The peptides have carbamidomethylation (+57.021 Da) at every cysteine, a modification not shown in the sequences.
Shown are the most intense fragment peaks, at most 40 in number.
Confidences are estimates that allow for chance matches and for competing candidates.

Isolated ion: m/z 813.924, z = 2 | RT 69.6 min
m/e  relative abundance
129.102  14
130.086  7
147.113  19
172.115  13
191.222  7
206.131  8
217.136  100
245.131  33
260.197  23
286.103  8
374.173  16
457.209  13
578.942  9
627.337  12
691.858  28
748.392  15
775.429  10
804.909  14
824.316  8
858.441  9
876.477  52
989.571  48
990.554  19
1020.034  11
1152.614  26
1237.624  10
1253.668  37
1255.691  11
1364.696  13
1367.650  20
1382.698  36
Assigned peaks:
m/z 147.113: y1 +K
m/z 260.197: y2 +L
m/z 775.429: y6
m/z 876.477: y7 +T
m/z 989.571: y8 +I
m/z 1152.614: y9 +Y
m/z 1253.668: y10 +T
m/z 627.337: y10^2
m/z 1382.698: y11 +E
m/z 691.858: y11^2
m/z 245.131: b2 +MI
m/z 374.173: b3 +E
m/z 1367.650: b11
m/z 129.102: y1-18
m/z 130.086: y1-17
m/z 1364.696: y11-18
m/z 457.209: b4-18
m/z 217.136: a2
m/z 804.909: parent-18^2
Sequence: MIETYITTREELK - 0.99
Elemental formula: C71H119N17O24S; Explained intensity: 80%; Backbone bonds with an ion: 8 of 12; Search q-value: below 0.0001; Protein match: Probable GTP-binding protein EngB (engB, A0ABM5LZG4); Species: Bacillus atrophaeus; Residues the ladder does not order: M1-I2, T8-E11

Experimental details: Origin (species): Bacillus atrophaeus ATCC 9372. Conditions of this sample: strain: ATCC 9372; material: spores; extract: SDS-PAGE single band, trypsin digest. The peptides come from proteins digested with trypsin. Spectra were acquired on Q Exactive HF.